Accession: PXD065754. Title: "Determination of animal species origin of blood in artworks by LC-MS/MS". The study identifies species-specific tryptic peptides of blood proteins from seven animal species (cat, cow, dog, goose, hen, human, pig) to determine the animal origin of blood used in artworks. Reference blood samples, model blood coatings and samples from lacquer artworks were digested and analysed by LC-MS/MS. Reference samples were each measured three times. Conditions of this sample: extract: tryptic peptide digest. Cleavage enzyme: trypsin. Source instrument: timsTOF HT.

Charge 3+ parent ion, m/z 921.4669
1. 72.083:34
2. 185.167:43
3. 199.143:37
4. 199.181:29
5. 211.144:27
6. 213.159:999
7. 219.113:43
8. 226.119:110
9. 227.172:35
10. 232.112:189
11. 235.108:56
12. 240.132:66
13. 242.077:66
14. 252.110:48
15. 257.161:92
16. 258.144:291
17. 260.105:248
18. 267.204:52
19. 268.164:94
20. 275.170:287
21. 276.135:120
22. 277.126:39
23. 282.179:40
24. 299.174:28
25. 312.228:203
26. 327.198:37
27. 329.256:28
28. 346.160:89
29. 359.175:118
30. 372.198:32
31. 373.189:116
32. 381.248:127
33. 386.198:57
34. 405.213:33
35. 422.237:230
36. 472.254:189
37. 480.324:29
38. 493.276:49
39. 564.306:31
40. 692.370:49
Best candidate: VLVC[Carbamidomethyl]VLAHHFGHDFNPQVQAAFQK, good, 90%
Calculated monoisotopic mass: 2761.3911 Da; Precursor error: -4.4 ppm; Cleavages seen: 8 of 23; Specificity: one end was not made by the enzyme; Residues the ladder does not order: V1-L2, V5-V18, Q23-K24
Peak identities:
1. 72.083:34 immonium V
2. 185.167:43 a2
3. 199.143:37 unknown
4. 199.181:29 unknown
5. 211.144:27 unknown
6. 213.159:999 b2
7. 219.113:43 int. AF
8. 226.119:110 int. PQ
9. 227.172:35 unknown
10. 232.112:189 int. VC[Carbamidomethyl]-CO
11. 235.108:56 unknown
12. 240.132:66 unknown
13. 242.077:66 unknown
14. 252.110:48 unknown
15. 257.161:92 y2-H2O
16. 258.144:291 y2-NH3
17. 260.105:248 int. VC[Carbamidomethyl]
18. 267.204:52 unknown
19. 268.164:94 unknown
20. 275.170:287 y2
21. 276.135:120 int. FQ
22. 277.126:39 unknown
23. 282.179:40 unknown
24. 299.174:28 unknown
25. 312.228:203 b3
26. 327.198:37 unknown
27. 329.256:28 unknown
28. 346.160:89 int. AHH
29. 359.175:118 int. VC[Carbamidomethyl]V
30. 372.198:32 unknown
31. 373.189:116 int. LVC[Carbamidomethyl]
32. 381.248:127 unknown
33. 386.198:57 unknown
34. 405.213:33 y3-NH3
35. 422.237:230 y3
36. 472.254:189 b4
37. 480.324:29 unknown
38. 493.276:49 y4
39. 564.306:31 y5
40. 692.370:49 y6